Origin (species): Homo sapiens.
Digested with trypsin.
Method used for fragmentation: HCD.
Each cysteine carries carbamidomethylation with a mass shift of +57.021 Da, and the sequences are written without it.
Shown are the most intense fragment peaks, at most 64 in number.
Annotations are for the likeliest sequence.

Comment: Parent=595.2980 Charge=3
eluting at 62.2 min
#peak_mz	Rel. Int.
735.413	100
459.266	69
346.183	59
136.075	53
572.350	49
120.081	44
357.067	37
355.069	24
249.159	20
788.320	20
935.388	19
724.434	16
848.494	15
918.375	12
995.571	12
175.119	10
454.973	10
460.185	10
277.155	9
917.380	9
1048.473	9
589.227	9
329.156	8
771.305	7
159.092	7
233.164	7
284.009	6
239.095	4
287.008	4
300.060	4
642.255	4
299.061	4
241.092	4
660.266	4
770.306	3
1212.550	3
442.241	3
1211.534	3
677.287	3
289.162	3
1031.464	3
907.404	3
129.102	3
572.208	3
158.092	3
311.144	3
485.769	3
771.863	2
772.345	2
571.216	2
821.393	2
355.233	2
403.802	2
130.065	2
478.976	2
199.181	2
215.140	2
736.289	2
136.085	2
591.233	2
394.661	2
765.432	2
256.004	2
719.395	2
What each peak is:
| m/z | ion |
|---|---|
| 175.12 | y1 |
| 289.16 | y2 |
| 346.18 | y3 |
| 459.27 | y4 |
| 572.35 | y5 |
| 735.41 | y6 |
| 848.49 | y7 |
| 995.57 | y8 |
| 460.19 | b4 |
| 589.23 | b5 |
| 660.27 | b6 |
| 788.32 | b7 |
| 935.39 | b8 |
| 1048.47 | b9 |
| 1211.53 | b10 |
| 158.09 | y1-NH3 |
| 329.16 | y3-NH3 |
| 442.24 | y4-NH3 |
| 571.22 | b5-H2O |
| 642.26 | b6-H2O |
| 770.31 | b7-H2O |
| 917.38 | b8-H2O |
| 249.16 | internal IY-CO |
| 277.16 | internal IY |
| 120.08 | F immonium |
| 136.08 | Y immonium |
| 159.09 | W immonium |
| 771.31 | b7-H2O 13C |
Suggested sequence: WGTDEAQFIYILGNR selected as M+1 (prob. 0.90)
Modifications: none
Share of listed intensity explained: 75%
Backbone bonds with an ion: 11 of 14
Organism: Homo sapiens
Residues the ladder does not order: W1-D4